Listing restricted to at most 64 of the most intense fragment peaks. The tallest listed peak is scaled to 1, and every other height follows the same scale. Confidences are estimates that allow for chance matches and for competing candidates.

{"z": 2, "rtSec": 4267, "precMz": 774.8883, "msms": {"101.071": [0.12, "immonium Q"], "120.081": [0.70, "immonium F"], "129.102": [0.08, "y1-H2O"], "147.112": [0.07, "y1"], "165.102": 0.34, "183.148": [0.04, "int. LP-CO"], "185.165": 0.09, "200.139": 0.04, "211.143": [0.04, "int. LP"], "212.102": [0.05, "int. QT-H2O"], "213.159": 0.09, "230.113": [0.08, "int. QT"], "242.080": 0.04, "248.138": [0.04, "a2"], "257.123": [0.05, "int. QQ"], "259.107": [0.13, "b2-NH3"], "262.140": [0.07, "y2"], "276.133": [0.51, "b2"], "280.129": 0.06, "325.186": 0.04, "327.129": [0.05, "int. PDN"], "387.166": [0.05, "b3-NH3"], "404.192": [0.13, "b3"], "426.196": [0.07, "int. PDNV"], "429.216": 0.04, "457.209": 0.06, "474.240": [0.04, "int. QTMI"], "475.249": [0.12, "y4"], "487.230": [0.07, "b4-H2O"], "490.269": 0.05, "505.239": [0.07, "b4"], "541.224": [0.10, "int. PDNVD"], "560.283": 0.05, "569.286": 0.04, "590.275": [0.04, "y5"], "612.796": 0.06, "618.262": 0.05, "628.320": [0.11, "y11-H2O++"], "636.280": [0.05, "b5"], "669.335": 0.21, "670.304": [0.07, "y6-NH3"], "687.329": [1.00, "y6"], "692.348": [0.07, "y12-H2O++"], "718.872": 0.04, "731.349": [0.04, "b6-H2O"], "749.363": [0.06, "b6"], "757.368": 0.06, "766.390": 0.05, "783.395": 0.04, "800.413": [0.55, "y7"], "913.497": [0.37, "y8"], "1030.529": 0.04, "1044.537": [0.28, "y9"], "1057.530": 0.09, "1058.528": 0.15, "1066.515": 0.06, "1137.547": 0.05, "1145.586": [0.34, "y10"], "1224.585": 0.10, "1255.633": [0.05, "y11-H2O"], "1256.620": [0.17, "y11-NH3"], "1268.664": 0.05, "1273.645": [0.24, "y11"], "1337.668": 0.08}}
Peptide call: FQQTMILPDNVDK
Match confidence: very strong
Backbone bonds with an ion: 10 of 12
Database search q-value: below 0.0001
Measured neutral mass: 1547.762 Da
Order taken from the database: F1-Q2, N10-V11
Probable co-eluting peptide: LVLSADDKEFVGTR (2+, m/z 775.41): b2 = 213.159; y9 = 1066.515; y10 = 1137.547; y11 = 1224.585; y12 = 1337.668

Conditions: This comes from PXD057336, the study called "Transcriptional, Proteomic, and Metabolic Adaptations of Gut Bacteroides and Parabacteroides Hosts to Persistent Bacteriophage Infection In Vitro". Protease: trypsin. MS instrument: Orbitrap Exploris 480 | fragmentation: HCD.